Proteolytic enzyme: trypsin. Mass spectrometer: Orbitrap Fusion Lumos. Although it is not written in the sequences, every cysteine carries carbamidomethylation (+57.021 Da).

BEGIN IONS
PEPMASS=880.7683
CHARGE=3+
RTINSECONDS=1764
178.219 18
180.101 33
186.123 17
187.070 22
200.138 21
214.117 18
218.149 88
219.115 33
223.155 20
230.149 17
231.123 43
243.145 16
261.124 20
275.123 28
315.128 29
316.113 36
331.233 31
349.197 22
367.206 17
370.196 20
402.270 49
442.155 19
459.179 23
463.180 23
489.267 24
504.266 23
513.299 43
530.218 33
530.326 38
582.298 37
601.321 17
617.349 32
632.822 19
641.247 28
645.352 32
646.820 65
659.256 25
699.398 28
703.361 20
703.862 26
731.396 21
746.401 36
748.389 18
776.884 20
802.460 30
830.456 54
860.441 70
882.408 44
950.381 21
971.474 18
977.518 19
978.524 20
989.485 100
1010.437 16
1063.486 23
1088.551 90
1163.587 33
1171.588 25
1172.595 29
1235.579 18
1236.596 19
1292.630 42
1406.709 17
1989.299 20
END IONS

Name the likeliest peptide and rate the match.
TKHHINVFGEELM(+15.99)VENTDQAIAK
ID confidence: secure, 99%

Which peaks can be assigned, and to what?
  186.123 int. NV-CO
  187.070 int. GE
  200.138 y2-H2O
  214.117 int. NV
  218.149 y2
  230.149 b2
  261.124 int. LM(+15.99)
  275.123 int. HH
  315.128 int. DQA
  316.113 int. GEE
  331.233 y3
  349.197 b3-H2O
  367.206 b3
  402.270 y4
  459.179 int. NTDQ
  463.180 int. FGEE
  489.267 b8^2+
  504.266 b4
  513.299 y5-NH3
  530.326 y5
  582.298 b10^2+
  617.349 b5
  645.352 y6
  646.820 b11^2+
  703.361 b12^2+
  703.862 b12^2+ iso1
  731.396 b6
  746.401 y7
  776.884 b13^2+
  802.460 a7
  830.456 b7
  860.441 y8
  971.474 y9-H2O
  977.518 b8
  978.524 b8 iso1
  989.485 y9
  1088.551 y10
  1163.587 b10
  1171.588 y11-CH4SO
  1172.595 y11-CH4SO iso1
  1235.579 y11
  1292.630 b11

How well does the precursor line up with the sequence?
The theoretical m/z is 880.7744, which gives an error of -6.9 ppm.